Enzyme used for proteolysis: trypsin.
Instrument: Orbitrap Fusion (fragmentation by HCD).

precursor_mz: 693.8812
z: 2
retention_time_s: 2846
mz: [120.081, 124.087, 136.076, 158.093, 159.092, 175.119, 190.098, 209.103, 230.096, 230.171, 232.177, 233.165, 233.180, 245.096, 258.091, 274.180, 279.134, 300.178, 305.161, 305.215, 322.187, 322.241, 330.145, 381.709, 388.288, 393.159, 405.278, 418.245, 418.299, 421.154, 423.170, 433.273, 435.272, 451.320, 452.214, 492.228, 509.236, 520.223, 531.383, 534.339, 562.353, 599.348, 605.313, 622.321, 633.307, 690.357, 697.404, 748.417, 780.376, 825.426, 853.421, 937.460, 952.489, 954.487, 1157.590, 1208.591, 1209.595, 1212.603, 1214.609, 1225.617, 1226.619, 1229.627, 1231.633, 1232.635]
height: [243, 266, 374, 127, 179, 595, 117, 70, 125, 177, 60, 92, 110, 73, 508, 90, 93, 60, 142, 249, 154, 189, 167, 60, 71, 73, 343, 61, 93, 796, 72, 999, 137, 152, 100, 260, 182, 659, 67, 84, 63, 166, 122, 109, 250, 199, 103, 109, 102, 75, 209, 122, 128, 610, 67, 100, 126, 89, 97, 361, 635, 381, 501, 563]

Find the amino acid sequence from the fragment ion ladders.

The precursor is at m/z 693.8812, its charge is 2+, and its neutral mass is 1385.748 Da.

Take water plus a proton (19.018) as the start and read the y series from the C-terminus:
y1 175.119: +156.101 = R
y2 322.187: +147.068 = F
y3 435.272: +113.085 = L/I
y4 534.339: +99.067 = V
y5 697.404: +163.065 = Y
y7 954.487: +257.083 = maybe C(+57.02) + P, or E + Q; order not shown
Spacing between the final y ion and MH+: 432.27 = Q with the terminal +304.21

b series from the N-terminal end, starting value H+ (1.007):
b1 433.273: +432.266 = Q with the terminal +304.21
b3 690.357: +257.084 = maybe C(+57.02) + P, or E + Q; order not shown
b4 853.421: +163.064 = Y
b5 952.489: +99.068 = V
From the last b ion to the whole peptide (MH+, less water): 416.26 = a stretch that the mass alone does not identify

The steps fix (tmtpro)-Q{257.084}YVLFR, where a mass stands for residues that they leave open. Any L could be I.

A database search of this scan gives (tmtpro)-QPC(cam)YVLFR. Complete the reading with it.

- PC(cam): calculated 257.083, observed 257.084
Its calculated mass is 1385.745 Da, and the precursor gives 1385.748.

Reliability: confident, 99%
Fragment ions: imm(F) 120.081, imm(Y) 136.076, y1-NH3 158.093, y1 175.119, y2-NH3 305.161, tag ion 305.215, y2 322.187, a1 405.278, y3-NH3 418.245, PC(cam)Y internal 421.154, C(cam)YV internal 423.170, b1 433.273, y3 435.272, PC(cam)YV internal 520.223, y4 534.339, PC(cam)YVL internal 633.307, b3 690.357, y5 697.404, PC(cam)YVLF internal 780.376, a4 825.426, b4 853.421, y7-NH3 937.460, b5 952.489, y7 954.487